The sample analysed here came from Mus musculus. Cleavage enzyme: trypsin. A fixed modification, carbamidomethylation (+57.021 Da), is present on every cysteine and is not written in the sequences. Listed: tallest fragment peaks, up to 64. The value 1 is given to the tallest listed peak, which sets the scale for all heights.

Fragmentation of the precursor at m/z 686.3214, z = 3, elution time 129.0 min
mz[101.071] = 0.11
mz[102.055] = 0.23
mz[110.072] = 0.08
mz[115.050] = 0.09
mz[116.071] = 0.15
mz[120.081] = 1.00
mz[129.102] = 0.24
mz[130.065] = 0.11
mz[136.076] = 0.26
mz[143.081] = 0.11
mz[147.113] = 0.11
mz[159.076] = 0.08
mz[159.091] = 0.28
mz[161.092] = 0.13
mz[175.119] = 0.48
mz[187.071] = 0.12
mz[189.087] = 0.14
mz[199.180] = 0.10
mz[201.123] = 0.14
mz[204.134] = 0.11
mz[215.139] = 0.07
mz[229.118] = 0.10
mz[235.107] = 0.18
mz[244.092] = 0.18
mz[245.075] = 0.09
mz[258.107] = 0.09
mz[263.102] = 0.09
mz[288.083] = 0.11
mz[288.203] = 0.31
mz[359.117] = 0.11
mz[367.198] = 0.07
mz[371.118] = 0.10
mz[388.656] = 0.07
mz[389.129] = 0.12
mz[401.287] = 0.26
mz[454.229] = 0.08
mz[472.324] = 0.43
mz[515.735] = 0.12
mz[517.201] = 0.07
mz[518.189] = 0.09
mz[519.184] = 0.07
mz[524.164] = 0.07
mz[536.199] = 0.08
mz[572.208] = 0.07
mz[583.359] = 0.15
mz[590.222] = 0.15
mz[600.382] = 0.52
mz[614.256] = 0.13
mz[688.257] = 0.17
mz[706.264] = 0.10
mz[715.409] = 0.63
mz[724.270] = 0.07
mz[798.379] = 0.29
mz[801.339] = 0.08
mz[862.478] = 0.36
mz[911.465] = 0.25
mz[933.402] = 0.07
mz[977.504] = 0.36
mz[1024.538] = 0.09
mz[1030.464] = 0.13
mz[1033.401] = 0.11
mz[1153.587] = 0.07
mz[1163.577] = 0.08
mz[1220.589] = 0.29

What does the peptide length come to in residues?
A total of 18 residues.

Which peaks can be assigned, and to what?
147.113,y1
204.134,y2
367.198,y3
454.229,y4
614.256,y5
798.379,y7
911.465,y8
1024.538,y9
1153.587,y10
519.184,b5
590.222,b6
1033.401,b9
129.102,y1-H2O
572.208,b6-H2O
101.071,imm Q
102.055,imm E
136.076,imm Y
159.091,imm W

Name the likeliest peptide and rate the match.
#1 CATGEAWQEILLACSYGK, high

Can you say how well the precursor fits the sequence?
From the calculated m/z, 686.3204, an error of +1.4 ppm follows.